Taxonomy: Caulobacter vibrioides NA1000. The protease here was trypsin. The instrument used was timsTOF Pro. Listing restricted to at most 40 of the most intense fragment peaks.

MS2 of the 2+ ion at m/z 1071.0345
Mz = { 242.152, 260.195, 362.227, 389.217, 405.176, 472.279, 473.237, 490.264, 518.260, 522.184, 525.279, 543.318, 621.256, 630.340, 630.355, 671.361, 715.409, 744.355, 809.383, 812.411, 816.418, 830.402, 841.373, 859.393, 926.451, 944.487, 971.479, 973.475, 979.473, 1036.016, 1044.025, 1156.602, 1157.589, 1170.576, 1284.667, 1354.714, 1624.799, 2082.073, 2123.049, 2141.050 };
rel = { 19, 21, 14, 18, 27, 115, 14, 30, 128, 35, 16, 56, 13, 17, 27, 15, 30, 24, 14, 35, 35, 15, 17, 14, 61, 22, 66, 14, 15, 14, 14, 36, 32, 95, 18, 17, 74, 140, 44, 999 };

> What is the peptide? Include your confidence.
{"ALGFEPENLPEQWSAPDLK": "99%"}

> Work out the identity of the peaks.
242.152 b3
260.195 y2
389.217 b4
472.279 y4
490.264 a5
518.260 b5
543.318 y5
630.340 y6
744.355 b7
812.411 y14++
816.418 y7
841.373 b8-NH3
944.487 y8
971.479 b9
1170.576 y10
2141.050 p

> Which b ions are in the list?
b3, b4, b5, b7 and b9.

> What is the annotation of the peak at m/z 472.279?
Peak m/z 472.279 -> y4: the last 4 residues (PDLK), charge 1+.

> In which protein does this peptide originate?
Glutamate synthase (NADPH) small chain GltD (gltD, A0A0H3CCY2), residues 399 to 417.

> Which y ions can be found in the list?
y2, y4, y5, y6, y7, y8, y10 and y14.